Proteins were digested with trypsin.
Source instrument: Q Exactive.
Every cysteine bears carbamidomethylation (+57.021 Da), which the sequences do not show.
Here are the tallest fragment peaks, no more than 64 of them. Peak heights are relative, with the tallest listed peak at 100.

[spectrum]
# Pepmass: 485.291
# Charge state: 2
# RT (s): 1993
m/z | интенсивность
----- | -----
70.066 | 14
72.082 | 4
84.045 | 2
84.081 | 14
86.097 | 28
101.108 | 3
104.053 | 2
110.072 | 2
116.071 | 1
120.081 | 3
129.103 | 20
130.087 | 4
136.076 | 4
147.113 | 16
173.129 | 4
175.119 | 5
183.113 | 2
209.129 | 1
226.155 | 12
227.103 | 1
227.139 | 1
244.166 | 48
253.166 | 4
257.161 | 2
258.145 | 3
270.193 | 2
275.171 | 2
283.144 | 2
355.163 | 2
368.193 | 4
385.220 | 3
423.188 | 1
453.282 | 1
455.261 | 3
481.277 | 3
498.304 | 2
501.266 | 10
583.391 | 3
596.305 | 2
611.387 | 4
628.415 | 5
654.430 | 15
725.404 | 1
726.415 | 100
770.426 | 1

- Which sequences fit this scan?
  1) IRDLLDPK (secure)

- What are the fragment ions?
  P immonium at 70.066 | K-NH3 immonium at 84.081 | L/I immonium at 86.097 | K immonium at 101.108 | y1-H2O at 129.103 | y1-NH3 at 130.087 | y1 at 147.113 | y2-H2O at 226.155 | y2-NH3 at 227.139 | y2 at 244.166 | b2-NH3 at 253.166 | b2 at 270.193 | b3-NH3 at 368.193 | b3 at 385.220 | b4-NH3 at 481.277 | b4 at 498.304 | a5 at 583.391 | b5 at 611.387 | b6 at 726.415

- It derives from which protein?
  PTS fructose transporter subunit IIC (fruA, A0A0B7GV04, Treponema phagedenis), residues 3 to 10.

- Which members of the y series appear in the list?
  y1 and y2.